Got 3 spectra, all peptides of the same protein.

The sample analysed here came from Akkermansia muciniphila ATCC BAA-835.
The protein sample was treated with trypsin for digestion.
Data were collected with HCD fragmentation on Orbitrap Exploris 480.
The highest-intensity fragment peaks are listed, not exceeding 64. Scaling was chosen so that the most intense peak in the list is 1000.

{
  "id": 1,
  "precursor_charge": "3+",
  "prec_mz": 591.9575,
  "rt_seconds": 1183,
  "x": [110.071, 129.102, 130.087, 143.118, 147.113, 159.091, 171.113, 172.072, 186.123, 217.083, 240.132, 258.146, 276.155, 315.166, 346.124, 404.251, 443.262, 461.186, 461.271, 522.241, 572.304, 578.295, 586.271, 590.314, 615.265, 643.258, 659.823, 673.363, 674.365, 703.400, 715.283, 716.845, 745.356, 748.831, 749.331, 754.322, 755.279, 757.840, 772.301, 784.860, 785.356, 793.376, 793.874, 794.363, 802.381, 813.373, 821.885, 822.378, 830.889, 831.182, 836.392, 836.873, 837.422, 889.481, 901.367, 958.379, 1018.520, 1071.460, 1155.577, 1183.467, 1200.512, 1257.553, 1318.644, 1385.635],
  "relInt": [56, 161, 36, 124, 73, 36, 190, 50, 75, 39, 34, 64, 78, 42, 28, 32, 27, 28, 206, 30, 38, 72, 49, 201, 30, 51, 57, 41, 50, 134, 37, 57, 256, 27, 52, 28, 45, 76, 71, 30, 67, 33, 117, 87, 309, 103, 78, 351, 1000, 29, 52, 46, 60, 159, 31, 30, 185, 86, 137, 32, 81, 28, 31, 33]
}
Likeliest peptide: LGNGNYHEWIEGKEK
Confidence in the match: 99%
Labelled peaks: 110.071 = Imm-H, 129.102 = y1-H2O, 130.087 = y1-NH3, 143.118 = a2, 147.113 = y1, 159.091 = Imm-W, 171.113 = b2, 172.072 = internal GN, 186.123 = internal GK, 258.146 = y2-H2O, 276.155 = y2, 315.166 = internal EGK, 404.251 = y3, 443.262 = y4-H2O, 461.271 = y4, 572.304 = y5-H2O, 578.295 = y9²⁺, 590.314 = y5, 659.823 = y10²⁺, 703.400 = y6, 716.845 = y11²⁺, 745.356 = y12²⁺, 793.376 = y13-H2O²⁺, 802.381 = y13²⁺, 821.885 = y14-H2O²⁺, 822.378 = y14-NH3²⁺, 830.889 = y14²⁺, 889.481 = y7, 1018.520 = y8, 1071.460 = b9, 1155.577 = y9, 1318.644 = y10

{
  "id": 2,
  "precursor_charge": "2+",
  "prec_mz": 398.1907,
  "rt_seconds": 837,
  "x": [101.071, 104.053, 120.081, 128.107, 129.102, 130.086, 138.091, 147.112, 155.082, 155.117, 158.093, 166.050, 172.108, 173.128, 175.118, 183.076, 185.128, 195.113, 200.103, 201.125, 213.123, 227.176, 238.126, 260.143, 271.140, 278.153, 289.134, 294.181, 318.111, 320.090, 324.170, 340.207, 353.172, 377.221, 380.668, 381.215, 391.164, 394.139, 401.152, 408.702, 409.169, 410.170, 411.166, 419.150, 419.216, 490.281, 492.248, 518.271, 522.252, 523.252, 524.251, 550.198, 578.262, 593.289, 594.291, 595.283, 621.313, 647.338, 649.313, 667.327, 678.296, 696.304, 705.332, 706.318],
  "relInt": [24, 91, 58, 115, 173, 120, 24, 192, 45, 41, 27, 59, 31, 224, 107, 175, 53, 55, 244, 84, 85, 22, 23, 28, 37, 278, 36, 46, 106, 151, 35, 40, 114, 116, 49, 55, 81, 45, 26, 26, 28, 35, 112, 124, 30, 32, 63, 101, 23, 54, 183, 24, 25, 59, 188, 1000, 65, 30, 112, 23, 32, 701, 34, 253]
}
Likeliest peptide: VTCDVMK
Confidence in the match: 99%
Labelled peaks: 104.053 = Imm-M, 129.102 = y1-H2O, 130.086 = y1-NH3, 147.112 = y1, 173.128 = a2, 201.125 = b2, 260.143 = y2-H2O, 278.153 = y2, 318.111 = internal CDV, 320.090 = internal TCD, 377.221 = y3, 401.152 = b4-H2O, 492.248 = y4, 678.296 = y6-H2O, 696.304 = y6
Another precursor seems to contribute: AQALCMR, charge 2, m/z 396.70; its peaks: 175.118 = y1, 200.103 = b2, 271.140 = b3, 409.169 = y3, 522.252 = y4, 593.289 = y5

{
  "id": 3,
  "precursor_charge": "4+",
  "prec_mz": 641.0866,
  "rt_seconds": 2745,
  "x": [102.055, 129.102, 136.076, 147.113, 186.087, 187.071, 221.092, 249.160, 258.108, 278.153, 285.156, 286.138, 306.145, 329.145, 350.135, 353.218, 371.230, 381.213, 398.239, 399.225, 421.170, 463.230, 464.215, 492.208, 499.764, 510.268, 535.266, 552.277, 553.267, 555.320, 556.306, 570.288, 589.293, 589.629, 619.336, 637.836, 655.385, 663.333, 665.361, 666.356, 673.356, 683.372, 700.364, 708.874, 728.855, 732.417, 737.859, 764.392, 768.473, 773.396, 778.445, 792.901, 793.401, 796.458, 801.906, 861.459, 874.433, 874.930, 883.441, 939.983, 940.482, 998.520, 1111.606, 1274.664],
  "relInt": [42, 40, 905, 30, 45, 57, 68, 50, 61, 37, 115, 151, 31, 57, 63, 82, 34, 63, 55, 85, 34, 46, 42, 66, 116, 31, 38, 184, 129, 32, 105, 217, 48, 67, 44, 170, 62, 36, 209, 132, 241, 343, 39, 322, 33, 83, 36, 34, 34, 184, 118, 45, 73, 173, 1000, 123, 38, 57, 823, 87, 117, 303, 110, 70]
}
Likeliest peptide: QGVIGDLLYGEAAYIHELRGQMK
Confidence in the match: 99%
Labelled peaks: 102.055 = Imm-E, 129.102 = y1-H2O, 136.076 = Imm-Y, 147.113 = y1, 186.087 = b2, 187.071 = internal GE, 221.092 = internal YG, 258.108 = internal GEA, 278.153 = y2, 285.156 = b3, 286.138 = internal IGD, 306.145 = internal AAY, 329.145 = internal GEAA, 350.135 = internal YGE, 381.213 = b4-NH3, 398.239 = b4, 399.225 = internal IGDL, 421.170 = internal YGEA, 463.230 = y4, 499.764 = y8²⁺, 552.277 = b6-H2O, 553.267 = b6-NH3, 556.306 = y9²⁺, 570.288 = b6, 589.293 = y15³⁺, 589.629 = y15³⁺ isotope, 619.336 = y5, 637.836 = y10²⁺, 665.361 = b7-H2O, 673.356 = y11²⁺, 683.372 = b7, 700.364 = b19³⁺, 708.874 = y12²⁺, 732.417 = y6, 764.392 = y13-H2O²⁺, 773.396 = y13²⁺, 778.445 = b8-H2O, 792.901 = y14-H2O²⁺, 793.401 = y14-NH3²⁺, 796.458 = b8, 801.906 = y14²⁺, 861.459 = y7, 874.433 = y15-H2O²⁺, 874.930 = y15-NH3²⁺, 883.441 = y15²⁺, 939.983 = y16²⁺, 940.482 = y16²⁺ isotope, 998.520 = y8, 1111.606 = y9, 1274.664 = y10

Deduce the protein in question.
Glycosyl hydrolase family 109 protein 1 (Amuc_0017, B2UL75).

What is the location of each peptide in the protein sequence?
VTCDVMK (161-167), QGVIGDLLYGEAAYIHELRGQMK (220-242), LGNGNYHEWIEGKEK (372-386).

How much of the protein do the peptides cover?
The covered part amounts to 45 of 481 residues (9%).